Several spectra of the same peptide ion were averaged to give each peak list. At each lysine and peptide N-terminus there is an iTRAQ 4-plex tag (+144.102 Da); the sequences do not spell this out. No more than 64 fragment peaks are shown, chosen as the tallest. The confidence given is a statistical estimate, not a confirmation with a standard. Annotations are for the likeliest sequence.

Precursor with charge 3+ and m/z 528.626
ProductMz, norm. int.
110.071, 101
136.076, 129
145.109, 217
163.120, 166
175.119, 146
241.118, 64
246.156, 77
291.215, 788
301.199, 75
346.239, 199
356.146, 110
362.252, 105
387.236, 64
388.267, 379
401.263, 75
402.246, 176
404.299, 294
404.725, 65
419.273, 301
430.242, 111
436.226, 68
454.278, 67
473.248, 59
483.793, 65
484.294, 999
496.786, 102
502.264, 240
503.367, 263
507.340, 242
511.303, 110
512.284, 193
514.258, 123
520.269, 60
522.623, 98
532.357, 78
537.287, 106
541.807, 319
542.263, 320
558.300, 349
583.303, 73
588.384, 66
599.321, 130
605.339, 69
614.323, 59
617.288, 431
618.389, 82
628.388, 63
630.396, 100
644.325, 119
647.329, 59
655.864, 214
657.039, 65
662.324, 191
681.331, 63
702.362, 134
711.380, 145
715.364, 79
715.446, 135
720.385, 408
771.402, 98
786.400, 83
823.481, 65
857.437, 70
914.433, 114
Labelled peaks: 291.215 y1; 419.273 y2; 346.239 y3++; 484.294 y5++; 541.807 y6++; 599.321 y7++; 655.864 y8++; 387.236 b2; 502.264 b3; 617.288 b4; 583.303 b7++; 647.329 b8++; 401.263 y2-H2O; 402.246 y2-NH3; 246.156 a1; 522.623 prec-H2O+++; 145.109 cleaved tag
Rank 1: ELDDFEKQK [99%]
Modifications: only the fixed ones
Molecular formula: C62[13C]9H114N15[15N]3O22
Matched intensity: 42%
Bond coverage: 7 of 8

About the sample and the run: The biological material was derived from Plasmodium falciparum. Fragmentation was carried out by HCD.